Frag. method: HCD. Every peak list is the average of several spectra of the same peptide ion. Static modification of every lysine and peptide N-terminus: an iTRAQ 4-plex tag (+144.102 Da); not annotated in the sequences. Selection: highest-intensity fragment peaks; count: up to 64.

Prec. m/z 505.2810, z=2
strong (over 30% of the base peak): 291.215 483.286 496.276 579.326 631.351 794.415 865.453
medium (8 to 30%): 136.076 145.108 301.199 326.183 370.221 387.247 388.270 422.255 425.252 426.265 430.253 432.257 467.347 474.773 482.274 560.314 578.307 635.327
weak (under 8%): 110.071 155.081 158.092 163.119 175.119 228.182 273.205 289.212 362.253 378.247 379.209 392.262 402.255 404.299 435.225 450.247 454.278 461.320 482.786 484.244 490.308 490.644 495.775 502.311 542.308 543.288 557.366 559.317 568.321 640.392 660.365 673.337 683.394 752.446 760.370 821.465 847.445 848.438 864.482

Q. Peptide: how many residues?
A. The peptide has 8 residues.

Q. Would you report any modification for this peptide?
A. None to report.

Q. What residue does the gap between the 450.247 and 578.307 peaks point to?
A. Between the peaks lies a gap of 128.060, matching glutamine (Q), for which the residue mass is 128.059.

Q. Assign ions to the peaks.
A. 136.08 -> immonium Y, 145.11 -> whole tag, 158.09 -> y1-NH3, 175.12 -> y1, 379.21 -> b2, 422.26 -> a3, 432.26 -> y4, 450.25 -> b3, 496.28 -> precursor-H2O^2+, 542.31 -> y5-H2O, 543.29 -> y5-NH3, 560.31 -> y5, 578.31 -> b4, 631.35 -> y6, 635.33 -> b5, 794.42 -> y7

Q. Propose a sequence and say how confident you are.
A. AYAQGISR - 0.99

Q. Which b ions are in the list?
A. b2, b3, b4 and b5.